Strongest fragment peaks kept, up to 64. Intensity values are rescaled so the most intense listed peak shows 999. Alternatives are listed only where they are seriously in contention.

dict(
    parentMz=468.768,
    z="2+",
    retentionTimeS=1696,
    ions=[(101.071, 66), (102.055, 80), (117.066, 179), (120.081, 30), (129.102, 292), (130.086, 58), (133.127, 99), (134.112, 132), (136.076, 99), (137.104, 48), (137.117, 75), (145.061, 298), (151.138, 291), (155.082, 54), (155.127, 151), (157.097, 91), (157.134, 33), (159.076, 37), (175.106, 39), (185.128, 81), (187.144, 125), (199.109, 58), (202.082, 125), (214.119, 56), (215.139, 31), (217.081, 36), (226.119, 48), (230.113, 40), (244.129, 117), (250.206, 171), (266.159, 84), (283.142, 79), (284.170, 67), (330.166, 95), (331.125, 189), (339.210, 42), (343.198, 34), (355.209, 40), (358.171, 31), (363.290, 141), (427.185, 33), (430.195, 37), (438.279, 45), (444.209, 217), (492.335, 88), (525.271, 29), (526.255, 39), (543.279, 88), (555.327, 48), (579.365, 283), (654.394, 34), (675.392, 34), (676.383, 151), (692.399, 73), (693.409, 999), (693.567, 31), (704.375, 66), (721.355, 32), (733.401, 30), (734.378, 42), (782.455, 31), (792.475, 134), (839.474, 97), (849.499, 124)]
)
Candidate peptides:
#1 SGVNSELVK(+4) (prob. 0.99)
PTMs: a SILAC label on K9; Molecular formula: C39H65[2H]4N11O15; Monoisotopic mass: 935.5226 Da; Explained intensity: 68%; Protein: Protein DEK (DEK, P35659); Location: 169-177; Observed mass: 935.521 Da; Order not shown by the fragments: none
Peak labels: imm. E (102.055) | a2 (117.066) | int(GV-CO) (129.102) | y1-H2O (133.127) | y1-NH3 (134.112) | b2 (145.061) | y1 (151.138) | int(GV) (157.097) | int(NS) (202.082) | int(VN) (214.119) | int(SE) (217.081) | b3-H2O (226.119) | b3 (244.129) | y2 (250.206) | int(SEL) (330.166) | int(NSE) (331.125) | b4 (358.171) | y3 (363.290) | int(VNSE) (430.195) | int(NSEL) (444.209) | y4 (492.335) | y5 (579.365) | y6-H2O (675.392) | y6-NH3 (676.383) | y6 (693.409) | y7 (792.475) | y8 (849.499)

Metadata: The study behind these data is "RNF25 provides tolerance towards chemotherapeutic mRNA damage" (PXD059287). The sample originates from Homo sapiens. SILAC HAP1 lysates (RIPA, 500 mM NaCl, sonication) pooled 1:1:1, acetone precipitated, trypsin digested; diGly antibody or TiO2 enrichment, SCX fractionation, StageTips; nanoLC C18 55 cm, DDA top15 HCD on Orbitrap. Sample details: strain: HAP1; material: cells; dose: 5 µM; time: 4 hours; extract: diGly (ubiquitin remnant) peptide enrichment. Enzyme used for proteolysis: trypsin. MS instrument: Q Exactive Plus | fragmentation: HCD.